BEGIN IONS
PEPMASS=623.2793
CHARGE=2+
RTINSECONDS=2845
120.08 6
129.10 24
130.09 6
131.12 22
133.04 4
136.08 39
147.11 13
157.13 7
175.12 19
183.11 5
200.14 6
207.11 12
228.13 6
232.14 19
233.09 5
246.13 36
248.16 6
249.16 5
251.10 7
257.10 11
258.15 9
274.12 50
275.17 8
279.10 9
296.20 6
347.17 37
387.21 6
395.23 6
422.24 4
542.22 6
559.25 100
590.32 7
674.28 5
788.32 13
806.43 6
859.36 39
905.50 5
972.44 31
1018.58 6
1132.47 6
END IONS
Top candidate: IC(cam)IANDPDGDR
Estimated confidence: 99%
PTMs: carbamidomethylation on C2 | Theoretical neutral mass: 1244.5456 Da | Matched intensity: 57% | Cleavages seen: 8 of 10 | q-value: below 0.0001 | Species: Fusobacterium nucleatum | Stretches of unproven order: P7-D8, G9-D10
Fragment matches: 559.25: y5, 274.12: b2, 859.36: y8, 347.17: y3, 246.13: a2, 972.44: y9, 175.12: y1, 788.32: y7, 1132.47: y10, 387.21: b3, 542.22: y5-NH3, 674.28: y6, 133.04: immonium C(cam)

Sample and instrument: This one is from Fusobacterium nucleatum subsp. nucleatum ATCC 23726. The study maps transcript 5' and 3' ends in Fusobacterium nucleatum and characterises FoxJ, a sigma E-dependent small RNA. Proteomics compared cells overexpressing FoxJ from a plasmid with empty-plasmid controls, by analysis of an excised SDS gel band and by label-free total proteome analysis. Recorded for this sample: strain: ATCC 23726; material: cells; genome: NZ_CP028109.1. The proteins underwent trypsin digestion. Recorded with HCD fragmentation (instrument: Orbitrap Fusion).